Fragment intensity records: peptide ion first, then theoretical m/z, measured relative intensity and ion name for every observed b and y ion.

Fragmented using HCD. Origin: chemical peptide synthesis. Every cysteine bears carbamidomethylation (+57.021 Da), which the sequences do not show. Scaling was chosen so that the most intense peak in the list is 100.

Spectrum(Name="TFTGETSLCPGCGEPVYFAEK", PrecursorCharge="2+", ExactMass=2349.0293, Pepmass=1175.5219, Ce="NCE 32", peakList=[(147.113, 7, "y_1"), (249.123, 16, "b_2"), (276.155, 8, "y_2"), (347.193, 21, "y_3"), (350.171, 6, "b_3"), (407.193, 4, "b_4"), (494.261, 29, "y_4"), (536.235, 11, "b_5"), (637.283, 6, "b_6"), (657.324, 33, "y_5"), (677.311, 6, "y_12++"), (724.315, 4, "b_7"), (756.393, 3, "y_6"), (757.326, 5, "y_13++"), (837.399, 4, "b_8"), (853.445, 73, "y_7"), (982.488, 4, "y_8"), (997.430, 3, "b_9"), (1039.510, 14, "y_9"), (1199.540, 7, "y_10"), (1256.562, 11, "y_11"), (1353.614, 100, "y_12"), (1368.556, 1, "b_13"), (1497.599, 3, "b_14"), (1513.645, 26, "y_13"), (1626.729, 5, "y_14"), (1713.761, 6, "y_15"), (1814.809, 4, "y_16")])

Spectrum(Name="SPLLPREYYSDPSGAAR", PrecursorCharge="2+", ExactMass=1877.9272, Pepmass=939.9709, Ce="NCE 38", peakList=[(175.119, 11, "y_1"), (185.092, 6, "b_2"), (298.176, 13, "b_3"), (374.215, 1, "y_4"), (411.260, 3, "b_4"), (558.299, 100, "y_6"), (664.414, 1, "b_6"), (734.844, 2, "y_13++"), (923.422, 1, "y_9"), (1086.485, 2, "y_10"), (1215.528, 2, "y_11"), (1321.642, 39, "b_11")])

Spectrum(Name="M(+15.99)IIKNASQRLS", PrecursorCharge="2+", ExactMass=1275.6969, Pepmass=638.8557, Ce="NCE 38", peakList=[(219.134, 1, "y_2"), (261.127, 48, "b_2"), (374.211, 26, "b_3"), (375.235, 6, "y_3"), (452.254, 26, "y_8++"), (503.294, 6, "y_4"), (508.796, 13, "y_9++"), (529.792, 5, "b_9++"), (565.338, 4, "y_10++"), (590.326, 24, "y_5"), (616.349, 2, "b_5"), (661.363, 36, "y_6"), (775.406, 100, "y_7"), (903.501, 82, "y_8"), (1016.585, 56, "y_9"), (1129.669, 4, "y_10")])

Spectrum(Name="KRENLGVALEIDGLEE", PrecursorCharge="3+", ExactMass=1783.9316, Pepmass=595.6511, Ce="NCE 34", peakList=[(148.060, 100, "y_1"), (277.103, 11, "y_2"), (285.203, 1, "b_2"), (349.701, 1, "b_6++"), (399.235, 6, "b_7++"), (414.246, 1, "b_3"), (434.754, 14, "b_8++"), (491.296, 21, "b_9++"), (555.817, 53, "b_10++"), (612.359, 11, "b_11++"), (641.373, 7, "b_5"), (669.872, 15, "b_12++"), (698.394, 43, "b_6"), (754.925, 8, "b_14++"), (797.463, 14, "b_7"), (819.446, 5, "b_15++"), (868.500, 14, "b_8"), (981.584, 7, "b_9"), (1110.627, 14, "b_10"), (1395.759, 4, "b_13")])

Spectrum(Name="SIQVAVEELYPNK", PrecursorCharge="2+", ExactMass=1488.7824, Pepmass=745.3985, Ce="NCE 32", peakList=[(147.113, 36, "y_1"), (201.123, 31, "b_2"), (261.156, 14, "y_2"), (329.182, 50, "b_3"), (358.208, 100, "y_3"), (428.250, 12, "b_4"), (499.287, 7, "b_5"), (521.272, 38, "y_4"), (634.356, 10, "y_5"), (727.398, 14, "b_7"), (763.398, 10, "y_6"), (856.441, 5, "b_8"), (892.441, 19, "y_7"), (991.509, 24, "y_8"), (1062.547, 43, "y_9"), (1161.615, 21, "y_10"), (1289.674, 10, "y_11")])

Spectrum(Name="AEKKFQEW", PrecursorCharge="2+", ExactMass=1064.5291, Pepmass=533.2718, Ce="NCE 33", peakList=[(201.087, 52, "b_2"), (205.097, 100, "y_1"), (329.182, 7, "b_3"), (334.140, 12, "y_2"), (366.706, 5, "b_6++"), (431.227, 17, "b_7++"), (433.232, 41, "y_6++"), (457.277, 16, "b_4"), (462.198, 7, "y_3"), (497.753, 16, "y_7++"), (604.345, 24, "b_5"), (609.267, 7, "y_4"), (732.404, 26, "b_6"), (737.362, 48, "y_5"), (861.446, 40, "b_7"), (865.457, 79, "y_6"), (994.499, 10, "y_7")])

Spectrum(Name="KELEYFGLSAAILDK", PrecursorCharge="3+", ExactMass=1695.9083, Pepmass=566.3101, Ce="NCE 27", peakList=[(147.113, 3, "y_1"), (258.145, 3, "b_2"), (262.140, 11, "y_2"), (280.176, 2, "y_5++"), (315.695, 2, "y_6++"), (359.211, 10, "y_7++"), (371.229, 2, "b_3"), (375.224, 17, "y_3"), (405.705, 2, "b_6++"), (415.753, 3, "y_8++"), (434.216, 7, "b_7++"), (488.308, 18, "y_4"), (490.758, 2, "b_8++"), (500.271, 8, "b_4"), (517.798, 2, "y_10++"), (534.274, 6, "b_9++"), (559.345, 44, "y_5"), (605.311, 2, "b_11++"), (630.382, 40, "y_6"), (663.335, 41, "b_5"), (717.414, 100, "y_7"), (810.403, 15, "b_6"), (830.498, 10, "y_8"), (867.425, 74, "b_7"), (887.520, 27, "y_9"), (980.509, 21, "b_8"), (1034.588, 2, "y_10"), (1067.541, 3, "b_9"), (1138.578, 2, "b_10"), (1209.615, 3, "b_11")])

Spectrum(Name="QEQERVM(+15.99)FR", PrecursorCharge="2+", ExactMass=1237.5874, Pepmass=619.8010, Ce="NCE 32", peakList=[(175.119, 100, "y_1"), (258.108, 39, "b_2"), (322.187, 45, "y_2"), (362.700, 26, "y_5++"), (386.167, 8, "b_3"), (427.221, 5, "y_6++"), (469.223, 21, "y_3"), (491.250, 53, "y_7++"), (555.772, 5, "y_8++"), (568.291, 24, "y_4"), (671.311, 16, "b_5"), (770.379, 5, "b_6"), (917.415, 5, "b_7"), (1064.483, 11, "b_8")])

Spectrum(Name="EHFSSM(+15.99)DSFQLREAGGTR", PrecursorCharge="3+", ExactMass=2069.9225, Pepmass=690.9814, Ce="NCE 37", peakList=[(175.119, 19, "y_1"), (267.109, 81, "b_2"), (390.210, 6, "y_4"), (414.177, 24, "b_3"), (430.241, 2, "y_8++"), (461.247, 18, "y_5"), (567.804, 8, "y_10++"), (590.289, 13, "y_6"), (611.320, 100, "y_11++"), (668.834, 16, "y_12++"), (785.868, 6, "y_14++"), (829.384, 12, "y_15++"), (902.918, 12, "y_16++")])

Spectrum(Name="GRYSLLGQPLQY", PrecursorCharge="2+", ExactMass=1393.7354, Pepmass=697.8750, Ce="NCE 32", peakList=[(182.081, 6, "y_1"), (214.130, 1, "b_2"), (310.140, 14, "y_2"), (374.211, 1, "b_7++"), (423.224, 2, "y_3"), (438.240, 6, "b_8++"), (486.767, 8, "b_9++"), (520.277, 19, "y_4"), (543.309, 2, "b_10++"), (577.309, 9, "b_5"), (690.393, 22, "b_6"), (747.415, 11, "b_7"), (875.473, 100, "b_8"), (972.526, 2, "b_9"), (1085.610, 26, "b_10"), (1213.669, 4, "b_11")])